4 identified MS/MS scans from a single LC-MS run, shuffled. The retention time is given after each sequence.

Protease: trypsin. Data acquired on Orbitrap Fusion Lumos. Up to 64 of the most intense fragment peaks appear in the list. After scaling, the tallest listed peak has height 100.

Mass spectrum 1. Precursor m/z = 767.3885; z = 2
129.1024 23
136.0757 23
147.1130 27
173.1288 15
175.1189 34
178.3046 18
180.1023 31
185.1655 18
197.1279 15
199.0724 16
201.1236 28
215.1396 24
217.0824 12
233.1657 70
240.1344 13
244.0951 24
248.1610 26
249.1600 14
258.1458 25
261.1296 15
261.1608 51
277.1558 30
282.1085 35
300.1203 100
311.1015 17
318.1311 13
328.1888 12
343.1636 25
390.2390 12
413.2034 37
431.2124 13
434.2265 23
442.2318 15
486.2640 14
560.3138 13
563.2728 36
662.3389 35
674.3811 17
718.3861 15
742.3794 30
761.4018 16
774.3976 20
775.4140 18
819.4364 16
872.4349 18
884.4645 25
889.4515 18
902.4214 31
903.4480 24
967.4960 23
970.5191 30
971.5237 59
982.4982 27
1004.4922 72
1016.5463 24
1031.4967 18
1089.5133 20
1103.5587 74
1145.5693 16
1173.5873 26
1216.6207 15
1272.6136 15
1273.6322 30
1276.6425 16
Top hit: DTTLVDQVVEADTK - secure, 99%
What each peak is: {"y1-H2O": 129.1024, "y1": 147.1130, "b2-H2O": 199.0724, "b2": 217.0824, "y2": 248.1610, "b3-H2O": 300.1203, "b3": 318.1311, "internal-LVD": 328.1888, "internal-VDQ": 343.1636, "b4-H2O": 413.2034, "b4": 431.2124, "y4": 434.2265, "internal-VDQV": 442.2318, "y5": 563.2728, "y6": 662.3389, "y7": 761.4018, "b8": 872.4349, "y8": 889.4515, "b9": 971.5237, "y9": 1004.4922, "y10": 1103.5587}
RT: 50.8 min

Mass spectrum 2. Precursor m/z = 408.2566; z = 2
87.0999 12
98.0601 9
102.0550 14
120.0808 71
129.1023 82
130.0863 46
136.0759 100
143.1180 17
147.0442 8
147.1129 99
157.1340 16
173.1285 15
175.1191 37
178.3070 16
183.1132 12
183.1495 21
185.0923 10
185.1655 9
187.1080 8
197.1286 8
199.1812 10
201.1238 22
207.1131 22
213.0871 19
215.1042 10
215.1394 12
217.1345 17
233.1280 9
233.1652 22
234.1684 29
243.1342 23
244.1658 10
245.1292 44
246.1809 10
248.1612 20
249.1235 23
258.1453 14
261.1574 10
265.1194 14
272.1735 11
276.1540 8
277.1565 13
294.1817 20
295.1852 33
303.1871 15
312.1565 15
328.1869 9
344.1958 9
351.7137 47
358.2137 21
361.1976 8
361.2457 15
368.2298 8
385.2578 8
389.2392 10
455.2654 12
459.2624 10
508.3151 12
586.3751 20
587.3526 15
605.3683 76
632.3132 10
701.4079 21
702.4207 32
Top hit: IPPFITK - secure, 99%
What each peak is: {"F immonium": 120.0808, "y1-H2O": 129.1023, "y1-NH3": 130.0863, "y1": 147.1129, "a2": 183.1495, "y2": 248.1612, "y5-H2O++": 294.1817, "y5++": 303.1871, "y6++": 351.7137, "internal-PFI": 358.2137, "y3": 361.2457, "b4": 455.2654, "internal-PFIT": 459.2624, "y4": 508.3151, "y5-H2O": 587.3526, "y5": 605.3683, "y6": 702.4207}
RT: 51.8 min

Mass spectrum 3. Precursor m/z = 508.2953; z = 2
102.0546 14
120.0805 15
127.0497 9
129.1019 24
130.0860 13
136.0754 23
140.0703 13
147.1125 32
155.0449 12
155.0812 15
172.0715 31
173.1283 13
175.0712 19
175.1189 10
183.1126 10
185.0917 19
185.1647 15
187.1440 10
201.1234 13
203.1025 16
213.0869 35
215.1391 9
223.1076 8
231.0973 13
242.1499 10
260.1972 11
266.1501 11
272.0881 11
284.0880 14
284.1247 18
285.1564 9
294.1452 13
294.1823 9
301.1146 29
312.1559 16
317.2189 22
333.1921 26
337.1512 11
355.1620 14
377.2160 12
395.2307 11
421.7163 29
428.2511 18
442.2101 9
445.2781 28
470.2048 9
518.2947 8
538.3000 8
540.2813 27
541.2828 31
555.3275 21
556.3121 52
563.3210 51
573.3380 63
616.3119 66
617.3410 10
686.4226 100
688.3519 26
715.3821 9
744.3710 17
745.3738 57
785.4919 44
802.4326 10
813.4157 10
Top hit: ETVIQQGLK - secure, 99%
What each peak is: {"a1": 102.0546, "y1-H2O": 129.1019, "y1-NH3": 130.0860, "y1": 147.1125, "a2": 203.1025, "b2-H2O": 213.0869, "b2": 231.0973, "y2": 260.1972, "b3-H2O": 312.1559, "y3": 317.2189, "y4-NH3": 428.2511, "y4": 445.2781, "y5-NH3": 556.3121, "y5": 573.3380, "y6": 686.4226, "y7": 785.4919}
RT: 34.1 min

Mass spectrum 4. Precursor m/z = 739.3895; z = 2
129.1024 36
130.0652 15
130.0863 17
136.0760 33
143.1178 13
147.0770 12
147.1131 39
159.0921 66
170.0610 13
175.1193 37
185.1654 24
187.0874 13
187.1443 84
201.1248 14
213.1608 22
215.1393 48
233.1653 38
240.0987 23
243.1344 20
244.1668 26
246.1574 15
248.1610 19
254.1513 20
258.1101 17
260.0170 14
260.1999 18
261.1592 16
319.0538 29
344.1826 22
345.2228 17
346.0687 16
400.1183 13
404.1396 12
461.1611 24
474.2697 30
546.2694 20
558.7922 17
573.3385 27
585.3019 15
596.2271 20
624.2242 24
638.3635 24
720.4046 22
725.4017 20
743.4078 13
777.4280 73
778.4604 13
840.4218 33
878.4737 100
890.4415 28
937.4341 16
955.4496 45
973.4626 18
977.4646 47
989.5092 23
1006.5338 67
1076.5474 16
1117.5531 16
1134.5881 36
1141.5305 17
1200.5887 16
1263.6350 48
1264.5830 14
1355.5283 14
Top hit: TLEQQTGFVEVAR - secure, 99%
What each peak is: {"y1": 175.1193, "a2": 187.1443, "b2": 215.1393, "y2": 246.1574, "b3": 344.1826, "y3": 345.2228, "y4": 474.2697, "y10-H2O++": 558.7922, "y5": 573.3385, "y6": 720.4046, "y7": 777.4280, "y8": 878.4737, "y9-NH3": 989.5092, "y9": 1006.5338, "y10": 1134.5881, "y11": 1263.6350}
RT: 46.1 min